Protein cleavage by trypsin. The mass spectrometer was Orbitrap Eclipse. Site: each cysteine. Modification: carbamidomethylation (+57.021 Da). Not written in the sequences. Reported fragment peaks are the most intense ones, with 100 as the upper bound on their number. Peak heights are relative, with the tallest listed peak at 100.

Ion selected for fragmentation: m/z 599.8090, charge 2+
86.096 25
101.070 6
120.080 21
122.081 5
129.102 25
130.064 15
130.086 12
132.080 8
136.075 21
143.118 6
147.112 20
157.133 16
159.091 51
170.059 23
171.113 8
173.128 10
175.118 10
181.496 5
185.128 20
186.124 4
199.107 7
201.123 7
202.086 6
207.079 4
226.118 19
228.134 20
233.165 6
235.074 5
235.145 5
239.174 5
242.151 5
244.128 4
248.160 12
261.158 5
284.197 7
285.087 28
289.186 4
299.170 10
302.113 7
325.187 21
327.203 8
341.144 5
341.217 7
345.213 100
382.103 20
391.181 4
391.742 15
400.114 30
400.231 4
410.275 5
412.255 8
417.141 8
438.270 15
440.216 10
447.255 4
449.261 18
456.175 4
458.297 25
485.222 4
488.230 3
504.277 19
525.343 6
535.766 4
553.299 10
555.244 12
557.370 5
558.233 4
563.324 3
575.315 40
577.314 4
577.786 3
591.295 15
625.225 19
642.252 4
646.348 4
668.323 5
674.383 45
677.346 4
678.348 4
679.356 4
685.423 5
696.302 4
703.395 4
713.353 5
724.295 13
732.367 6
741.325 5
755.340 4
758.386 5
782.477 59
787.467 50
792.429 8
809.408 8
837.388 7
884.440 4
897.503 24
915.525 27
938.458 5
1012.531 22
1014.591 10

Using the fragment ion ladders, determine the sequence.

The precursor at m/z 599.8090 with charge 2+ has a neutral mass of 1197.603 Da.

y series, read from the C-terminus, beginning at water plus a proton (19.018):
y1 147.112: +128.094 = K
y2 248.160: +101.048 = T
y3 345.213: +97.053 = P
y4 458.297: +113.084 = L/I
y5 557.370: +99.073 = V
y6 685.423: +128.053 = Q
y7 782.477: +97.054 = P
y8 897.503: +115.026 = D
y9 1012.531: +115.028 = D
Beyond the last y ion, up to the whole peptide (MH+): 186.08 = W

The b series is read from the N-terminus and starts from a proton (1.007):
b2 302.113: +301.106 = a gap that could be D + W
b3 417.141: +115.028 = D
b5 642.252: +225.111 = a gap that could be P + Q
b6 741.325: +99.073 = V

The matched sequence, WDDPQVIPTK, has a theoretical mass of 1197.603 Da. The steps do not tell L from I, so the letters chosen there are not shown by the ladders.

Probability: 99%
Fragment annotation: 147.11 [y1], 248.16 [y2], 345.21 [y3], 458.30 [y4], 557.37 [y5], 685.42 [y6], 782.48 [y7], 391.74 [y7 2+], 897.50 [y8], 1012.53 [y9], 302.11 [b2], 417.14 [b3], 642.25 [b5], 741.33 [b6], 129.10 [y1-H2O], 130.09 [y1-NH3], 327.20 [y3-H2O], 625.23 [b5-NH3], 724.30 [b6-NH3], 591.30 [p-NH3 2+], 325.19 [int(PQV)], 341.14 [int(DPQ)], 341.22 [int(QVI)], 438.27 [int(PQVI)], 440.22 [int(DPQV)], 456.18 [int(DDPQ)], 86.10 [imm. L/I], 101.07 [imm. Q], 159.09 [imm. W]
Another precursor seems to contribute: LAVQLVAGGSGVK (2+, m/z 599.86): 185.13 [b2], 284.20 [b3], 412.26 [b4], 447.26 [y5], 504.28 [y6], 525.34 [b5], 575.32 [y7], 674.38 [y8], 787.47 [y9], 915.53 [y10], 1014.59 [y11]